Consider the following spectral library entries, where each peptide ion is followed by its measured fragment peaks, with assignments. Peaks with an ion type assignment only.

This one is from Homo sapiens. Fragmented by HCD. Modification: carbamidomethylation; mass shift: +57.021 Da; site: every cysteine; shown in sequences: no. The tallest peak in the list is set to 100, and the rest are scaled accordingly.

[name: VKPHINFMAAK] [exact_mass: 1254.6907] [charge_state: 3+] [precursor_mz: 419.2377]
110.072 / 13 "imm(H)",
120.081 / 21 "imm(F)",
129.103 / 100 "y1-H2O",
130.086 / 15 "y1-NH3",
147.113 / 18 "y1",
200.139 / 3 "y2-H2O",
201.124 / 4 "y2-NH3",
218.150 / 8 "y2",
289.188 / 7 "y3",
348.204 / 3 "int. PHI",
375.204 / 3 "int. INF",
466.246 / 16 "y8++",
514.771 / 9 "y9++",
567.299 / 5 "y5",
609.316 / 5 "int. PHINF",
681.340 / 15 "y6",
794.424 / 20 "y7",
931.483 / 4 "y8"
Estimated probability: 99%